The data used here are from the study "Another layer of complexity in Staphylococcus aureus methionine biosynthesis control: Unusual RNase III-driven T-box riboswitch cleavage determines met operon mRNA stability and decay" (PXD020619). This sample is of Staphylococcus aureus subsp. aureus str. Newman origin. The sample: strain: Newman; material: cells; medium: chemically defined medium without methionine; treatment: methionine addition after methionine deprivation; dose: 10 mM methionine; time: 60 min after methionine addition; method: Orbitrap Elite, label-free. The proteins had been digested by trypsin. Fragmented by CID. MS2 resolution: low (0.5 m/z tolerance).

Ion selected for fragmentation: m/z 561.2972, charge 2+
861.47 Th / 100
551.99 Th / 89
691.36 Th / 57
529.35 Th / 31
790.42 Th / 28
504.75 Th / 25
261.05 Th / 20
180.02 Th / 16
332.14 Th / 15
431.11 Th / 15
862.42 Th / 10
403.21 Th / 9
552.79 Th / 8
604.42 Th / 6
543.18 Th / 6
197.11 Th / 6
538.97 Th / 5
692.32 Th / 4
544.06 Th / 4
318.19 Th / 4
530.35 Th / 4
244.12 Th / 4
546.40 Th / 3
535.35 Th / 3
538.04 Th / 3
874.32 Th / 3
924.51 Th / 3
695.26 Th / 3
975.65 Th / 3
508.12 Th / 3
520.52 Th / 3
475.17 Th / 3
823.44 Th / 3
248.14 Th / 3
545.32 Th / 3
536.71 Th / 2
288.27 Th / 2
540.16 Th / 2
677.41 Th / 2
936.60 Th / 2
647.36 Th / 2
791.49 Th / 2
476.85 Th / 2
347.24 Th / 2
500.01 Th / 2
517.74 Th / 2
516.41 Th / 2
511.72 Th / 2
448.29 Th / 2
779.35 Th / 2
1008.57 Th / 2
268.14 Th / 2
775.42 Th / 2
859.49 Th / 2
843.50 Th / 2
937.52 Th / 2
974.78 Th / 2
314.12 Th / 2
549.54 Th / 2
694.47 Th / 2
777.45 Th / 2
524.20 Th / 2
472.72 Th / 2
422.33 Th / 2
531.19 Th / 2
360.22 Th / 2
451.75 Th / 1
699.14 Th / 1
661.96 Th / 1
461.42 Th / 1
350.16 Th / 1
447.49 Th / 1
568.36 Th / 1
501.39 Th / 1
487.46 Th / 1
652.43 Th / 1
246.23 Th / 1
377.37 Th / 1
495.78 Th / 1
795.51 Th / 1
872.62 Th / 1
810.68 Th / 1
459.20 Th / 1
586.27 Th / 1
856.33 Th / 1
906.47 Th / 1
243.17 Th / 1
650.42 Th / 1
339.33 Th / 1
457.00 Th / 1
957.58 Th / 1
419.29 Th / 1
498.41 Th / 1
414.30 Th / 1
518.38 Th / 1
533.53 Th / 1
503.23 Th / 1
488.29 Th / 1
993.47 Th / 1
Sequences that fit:
  LM[Oxidation]AVSEQVTK | 99%
Molecular formula: C47H84N12O17S | Theoretical neutral mass: 1120.5798 Da | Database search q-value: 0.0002 | Protein's organism: Staphylococcus aureus
Peaks accounted for:
y2 248.14
y3 347.24
y4 475.17
y5 604.42
y6 691.36
y7 790.42
y8 861.47
y9++ 504.75
b2 261.05
b3 332.14
b6 647.36
b8 874.32
b2-NH3 244.12
a4 403.21
b4 or y8++ 431.11
parent-H2O++ 551.99
y6 M+1 692.32
y7 M+1 791.49
y8 M+1 862.42